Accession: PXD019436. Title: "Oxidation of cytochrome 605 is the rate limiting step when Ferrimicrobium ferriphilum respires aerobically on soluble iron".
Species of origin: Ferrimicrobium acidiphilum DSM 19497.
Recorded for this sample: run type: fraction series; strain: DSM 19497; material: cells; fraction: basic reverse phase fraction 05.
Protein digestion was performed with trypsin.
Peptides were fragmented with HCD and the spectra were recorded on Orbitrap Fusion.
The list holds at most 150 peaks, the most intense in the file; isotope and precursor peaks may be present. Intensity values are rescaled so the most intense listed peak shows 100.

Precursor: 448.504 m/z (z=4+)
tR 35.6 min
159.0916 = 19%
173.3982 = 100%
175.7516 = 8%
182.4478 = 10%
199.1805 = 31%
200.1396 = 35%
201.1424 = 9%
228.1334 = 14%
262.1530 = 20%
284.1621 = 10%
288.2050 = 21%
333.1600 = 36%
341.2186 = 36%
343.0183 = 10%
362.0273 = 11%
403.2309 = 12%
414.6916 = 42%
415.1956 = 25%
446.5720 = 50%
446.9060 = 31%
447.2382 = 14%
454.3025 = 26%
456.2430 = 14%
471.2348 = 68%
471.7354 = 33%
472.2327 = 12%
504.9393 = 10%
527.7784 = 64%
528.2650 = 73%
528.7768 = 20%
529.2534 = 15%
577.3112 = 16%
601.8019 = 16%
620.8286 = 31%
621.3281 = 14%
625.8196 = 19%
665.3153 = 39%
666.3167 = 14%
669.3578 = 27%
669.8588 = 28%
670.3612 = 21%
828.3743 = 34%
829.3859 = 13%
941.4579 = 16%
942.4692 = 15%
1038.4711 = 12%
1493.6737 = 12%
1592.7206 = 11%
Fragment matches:
m/z 262.1530: y2 +SR
m/z 665.3153: y5 +HHE
m/z 333.1600: y5++
m/z 828.3743: y6 +Y
m/z 414.6916: y6++
m/z 941.4579: y7 +L
m/z 471.2348: y7++
m/z 527.7784: y8++ +L
m/z 577.3112: y9++ +V
m/z 620.8286: y10++ +S
m/z 669.3578: y11++ +P
m/z 446.5720: y11+++
m/z 228.1334: b2 +NL
m/z 341.2186: b3 +L
m/z 454.3025: b4 +I
m/z 200.1396: a2
m/z 284.1621: int PSV
m/z 201.1424: a2 isotope
m/z 415.1956: y6++ isotope
m/z 446.9060: y11+++ isotope
m/z 447.2382: y11+++ 2nd isotope
m/z 471.7354: y7++ isotope
m/z 472.2327: y7++ 2nd isotope
m/z 621.3281: y10++ isotope
m/z 666.3167: y5 isotope
m/z 669.8588: y11++ isotope
m/z 670.3612: y11++ 2nd isotope
m/z 942.4692: y7 isotope
Proposed peptides: {"NLLIPSVLLYHHESR": "very strong"}
Bond coverage: 10 of 14
Protein: Putative glycosyltransferase EpsE (epsE2, A0A0D8FY87)
Residues whose order the peaks leave open: N1-L2, H11-E13, S14-R15